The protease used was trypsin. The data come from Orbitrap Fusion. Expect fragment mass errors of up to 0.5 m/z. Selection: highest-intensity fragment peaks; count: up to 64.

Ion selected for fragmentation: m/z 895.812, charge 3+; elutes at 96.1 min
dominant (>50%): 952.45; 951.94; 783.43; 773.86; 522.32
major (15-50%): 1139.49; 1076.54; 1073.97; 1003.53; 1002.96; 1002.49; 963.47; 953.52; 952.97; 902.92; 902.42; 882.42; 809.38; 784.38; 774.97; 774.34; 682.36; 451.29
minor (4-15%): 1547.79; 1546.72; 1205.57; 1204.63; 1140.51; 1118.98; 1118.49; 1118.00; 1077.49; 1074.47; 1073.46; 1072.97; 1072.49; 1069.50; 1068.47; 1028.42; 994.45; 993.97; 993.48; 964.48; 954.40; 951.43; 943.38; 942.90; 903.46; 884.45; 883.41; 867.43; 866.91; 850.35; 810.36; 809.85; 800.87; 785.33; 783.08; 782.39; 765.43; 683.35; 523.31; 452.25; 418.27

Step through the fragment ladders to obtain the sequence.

Given a precursor m/z of 895.812 and a charge of 3+, the neutral mass equals 2684.414 Da.

y series, read from the C-terminus, beginning at water plus a proton (19.018):
y1 451.29: +432.27 = K(+304.21)
y2 522.32: +71.03 = A
y3 682.36: +160.04 = C(+57.02)
y4 783.43: +101.07 = T
y5 882.42: +98.99 = V
y6 953.52: +71.10 = A
y7 1068.47: +114.95 = D
y8 1139.49: +71.02 = A
From: last y ion; to: whole peptide (MH+); difference: 1545.93 = a gap that this step does not resolve

Beginning at a proton (1.007), read the b ions from the N-terminus:
b1 418.27: +417.26 = L/I with the terminal +304.21
b? 850.35: +432.08 = a gap consistent with K(+304.21)
b? 963.47: +113.12 = L/I
b? 1076.54: +113.07 = L/I
b? 1204.63: +128.09 = Q
b? 1546.72: +342.09 = a gap, perhaps R + W

That gives [+304.2071]-L<gap 432.08>LLQ<gap 342.09>ADAVTC[+57.0215]AK[+304.2071]; these steps do not settle the rest. L = Leu or Ile.

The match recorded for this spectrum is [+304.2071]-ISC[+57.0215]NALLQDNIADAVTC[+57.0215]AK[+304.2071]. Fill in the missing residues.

Gap 432.08 -> SC[+57.0215]NA (432.143)
Gap 342.09 -> DNI (342.154)
Calculated mass 2684.412 Da; observed 2684.414 Da.

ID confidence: 0.99
Explained peaks: y1 at 451.29 | y2 at 522.32 | y3 at 682.36 | y4 at 783.43 | y5 at 882.42 | y6 at 953.52 | y7 at 1068.47 | y8 at 1139.49 | b1 at 418.27 | b5 at 850.35 | b6 at 963.47 | b7 at 1076.54 | b8 at 1204.63 | b11 at 1546.72 | b11^2+ at 773.86 | b12^2+ at 809.38 | b13^2+ at 866.91 | b14^2+ at 902.92 | b15^2+ at 952.45 | b18^2+ at 1118.49 | b15-18^2+ at 942.90 | b16-18^2+ at 993.48 | b17-18^2+ at 1073.46 | y1 iso1 at 452.25 | y2 iso1 at 523.31 | y3 iso1 at 683.35 | y4 iso1 at 784.38 | y5 iso1 at 883.41 | y6 iso1 at 954.40 | b6 iso1 at 964.48 | y7 iso1 at 1069.50 | b7 iso1 at 1077.49 | y8 iso1 at 1140.51 | b8 iso1 at 1205.57 | b11 iso1 at 1547.79